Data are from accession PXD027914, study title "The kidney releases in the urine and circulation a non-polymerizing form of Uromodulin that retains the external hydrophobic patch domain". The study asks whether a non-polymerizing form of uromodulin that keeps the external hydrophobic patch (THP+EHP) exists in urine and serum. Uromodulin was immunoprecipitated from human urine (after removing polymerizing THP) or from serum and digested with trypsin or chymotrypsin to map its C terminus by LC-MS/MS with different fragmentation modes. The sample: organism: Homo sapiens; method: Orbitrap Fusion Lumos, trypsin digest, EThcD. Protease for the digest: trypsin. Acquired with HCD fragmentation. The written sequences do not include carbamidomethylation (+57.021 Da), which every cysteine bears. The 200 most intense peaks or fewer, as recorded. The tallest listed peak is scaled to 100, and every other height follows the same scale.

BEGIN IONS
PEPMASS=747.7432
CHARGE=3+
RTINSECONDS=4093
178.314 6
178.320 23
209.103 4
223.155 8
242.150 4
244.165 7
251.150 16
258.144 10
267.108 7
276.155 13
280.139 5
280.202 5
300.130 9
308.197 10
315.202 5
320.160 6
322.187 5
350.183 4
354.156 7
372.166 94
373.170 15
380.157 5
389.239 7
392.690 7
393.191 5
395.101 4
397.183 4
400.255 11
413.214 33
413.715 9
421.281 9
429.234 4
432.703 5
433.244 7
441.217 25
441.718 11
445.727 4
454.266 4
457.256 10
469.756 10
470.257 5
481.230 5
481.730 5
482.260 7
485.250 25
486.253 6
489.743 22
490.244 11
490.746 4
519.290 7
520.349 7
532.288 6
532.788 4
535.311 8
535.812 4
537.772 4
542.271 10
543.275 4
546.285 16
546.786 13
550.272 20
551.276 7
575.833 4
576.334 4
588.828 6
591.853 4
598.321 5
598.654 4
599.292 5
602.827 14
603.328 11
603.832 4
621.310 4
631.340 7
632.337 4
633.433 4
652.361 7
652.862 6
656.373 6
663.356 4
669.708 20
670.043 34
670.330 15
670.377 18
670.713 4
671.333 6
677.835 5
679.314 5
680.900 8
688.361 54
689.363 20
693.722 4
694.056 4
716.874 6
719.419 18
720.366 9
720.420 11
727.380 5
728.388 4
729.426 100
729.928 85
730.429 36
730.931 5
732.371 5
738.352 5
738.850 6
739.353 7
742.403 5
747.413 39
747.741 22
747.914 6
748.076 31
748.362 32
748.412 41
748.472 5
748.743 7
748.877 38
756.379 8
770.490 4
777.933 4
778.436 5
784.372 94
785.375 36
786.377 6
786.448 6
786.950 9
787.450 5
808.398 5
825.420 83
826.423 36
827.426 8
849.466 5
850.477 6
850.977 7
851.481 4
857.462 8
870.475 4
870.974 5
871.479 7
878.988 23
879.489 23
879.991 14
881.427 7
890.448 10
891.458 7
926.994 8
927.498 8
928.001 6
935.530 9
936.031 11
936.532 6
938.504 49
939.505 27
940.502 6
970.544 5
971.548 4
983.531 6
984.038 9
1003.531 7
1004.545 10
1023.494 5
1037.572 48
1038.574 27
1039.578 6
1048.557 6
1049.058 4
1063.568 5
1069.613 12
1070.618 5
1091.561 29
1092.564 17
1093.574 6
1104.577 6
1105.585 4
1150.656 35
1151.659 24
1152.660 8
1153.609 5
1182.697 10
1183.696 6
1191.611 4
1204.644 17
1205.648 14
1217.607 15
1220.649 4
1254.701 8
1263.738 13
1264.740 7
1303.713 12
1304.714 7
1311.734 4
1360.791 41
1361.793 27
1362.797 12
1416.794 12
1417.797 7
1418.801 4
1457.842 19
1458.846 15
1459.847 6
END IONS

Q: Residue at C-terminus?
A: K, that is, lysine.

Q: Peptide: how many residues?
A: It contains 21 residues.

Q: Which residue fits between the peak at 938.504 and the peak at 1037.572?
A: Observed 99.068, residue mass 99.068, matched to valine (V).

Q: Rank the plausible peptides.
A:
1. YAHLGGANPPIIVIHGNQIEK | confident

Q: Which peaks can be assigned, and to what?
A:
209.103 → int(AH)
223.155 → int(HL-CO)
242.150 → int(QI)
251.150 → int(HL)
258.144 → y2-H2O
276.155 → y2
300.130 → int(GNQ)
308.197 → int(PPI)
322.187 → int(AHL)
354.156 → b3-H2O
372.166 → b3
373.170 → b3 isotope
389.239 → y3
392.690 → b8++
393.191 → b8++ isotope
413.214 → y7++
413.715 → y7++ isotope
421.281 → int(PPII)
432.703 → b9-NH3++
441.217 → b9++
441.718 → b9++ isotope
457.256 → a4
469.756 → y8++
470.257 → y8++ isotope
481.230 → b10-NH3++
481.730 → b10-NH3++ isotope
485.250 → b4
486.253 → b4 isotope
489.743 → b10++
490.244 → b10++ isotope
490.746 → b10++ 2nd isotope
519.290 → y9++
520.349 → int(PPIIV)
537.772 → b11-NH3++
542.271 → b5
543.275 → b5 isotope
546.285 → b11++
546.786 → b11++ isotope
575.833 → y10++
576.334 → y10++ isotope
599.292 → b6
602.827 → b12++
603.328 → b12++ isotope
603.832 → b12++ 2nd isotope
631.340 → y5
632.337 → y5 isotope
633.433 → int(PPIIVI)
652.361 → b13++
652.862 → b13++ isotope
669.708 → y19+++
670.043 → y19+++ isotope
670.330 → b7
670.377 → y19+++ 2nd isotope
670.713 → y19+++ 3rd isotope
671.333 → b7 isotope
680.900 → y12++
688.361 → y6
689.363 → y6 isotope
729.426 → y13++
729.928 → y13++ isotope
730.429 → y13++ 2nd isotope
730.931 → y13++ 3rd isotope
747.741 → prec+++
748.076 → prec+++ isotope
748.412 → prec+++ 2nd isotope
748.743 → prec+++ 3rd isotope
756.379 → a8
777.933 → y14-NH3++
778.436 → y14-NH3++ isotope
784.372 → b8
785.375 → b8 isotope
786.377 → b8 2nd isotope
786.448 → y14++
786.950 → y14++ isotope
787.450 → y14++ 2nd isotope
808.398 → y7-NH3
825.420 → y7
826.423 → y7 isotope
827.426 → y7 2nd isotope
850.477 → y16++
850.977 → y16++ isotope
851.481 → y16++ 2nd isotope
870.475 → y17-NH3++
870.974 → y17-NH3++ isotope
871.479 → y17-NH3++ 2nd isotope
878.988 → y17++
879.489 → y17++ isotope
879.991 → y17++ 2nd isotope
881.427 → b9
926.994 → b18++
927.498 → b18++ isotope
928.001 → b18++ 2nd isotope
935.530 → y18++
936.031 → y18++ isotope
936.532 → y18++ 2nd isotope
938.504 → y8
939.505 → y8 isotope
940.502 → y8 2nd isotope
983.531 → b19++
984.038 → b19++ isotope
1037.572 → y9
1038.574 → y9 isotope
1039.578 → y9 2nd isotope
1063.568 → a11
1091.561 → b11
1092.564 → b11 isotope
1093.574 → b11 2nd isotope
1150.656 → y10
1151.659 → y10 isotope
1152.660 → y10 2nd isotope
1204.644 → b12
1205.648 → b12 isotope
1263.738 → y11
1264.740 → y11 isotope
1303.713 → b13
1304.714 → b13 isotope
1360.791 → y12
1361.793 → y12 isotope
1362.797 → y12 2nd isotope
1416.794 → b14
1417.797 → b14 isotope
1418.801 → b14 2nd isotope
1457.842 → y13
1458.846 → y13 isotope
1459.847 → y13 2nd isotope